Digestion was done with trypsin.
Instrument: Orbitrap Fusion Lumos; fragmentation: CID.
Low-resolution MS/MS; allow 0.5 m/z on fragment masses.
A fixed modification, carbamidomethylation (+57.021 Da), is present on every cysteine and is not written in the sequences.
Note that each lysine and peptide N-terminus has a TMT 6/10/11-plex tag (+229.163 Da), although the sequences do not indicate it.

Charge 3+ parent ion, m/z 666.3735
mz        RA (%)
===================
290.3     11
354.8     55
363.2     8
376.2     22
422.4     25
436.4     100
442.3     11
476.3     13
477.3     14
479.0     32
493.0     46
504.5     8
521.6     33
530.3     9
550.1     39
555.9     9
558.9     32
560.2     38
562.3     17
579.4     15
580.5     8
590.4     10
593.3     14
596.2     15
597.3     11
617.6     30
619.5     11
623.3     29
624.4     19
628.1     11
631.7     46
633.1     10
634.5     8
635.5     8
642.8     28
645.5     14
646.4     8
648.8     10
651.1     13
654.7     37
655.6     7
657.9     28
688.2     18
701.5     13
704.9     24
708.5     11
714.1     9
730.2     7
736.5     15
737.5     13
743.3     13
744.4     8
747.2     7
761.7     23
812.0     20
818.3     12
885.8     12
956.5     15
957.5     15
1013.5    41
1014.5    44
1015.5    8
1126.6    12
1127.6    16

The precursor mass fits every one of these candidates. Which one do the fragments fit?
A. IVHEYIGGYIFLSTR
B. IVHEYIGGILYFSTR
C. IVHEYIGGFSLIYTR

Answer: A

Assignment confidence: confident, 99%
Peak annotations: b3^2 290.3, b4^2 354.8, y3 363.2, b5^2 436.4, b2 442.3, y4 476.3, y8^2 479.0, b6^2 493.0, b7^2 521.6, b8^2 550.1, b3 579.4, y5 623.3, b9^2 631.7, y11^2 645.5, b10^2 688.2, b4 708.5, y6 736.5, b11^2 761.7, b12^2 818.3, y8 956.5, y9 1013.5, y10 1126.6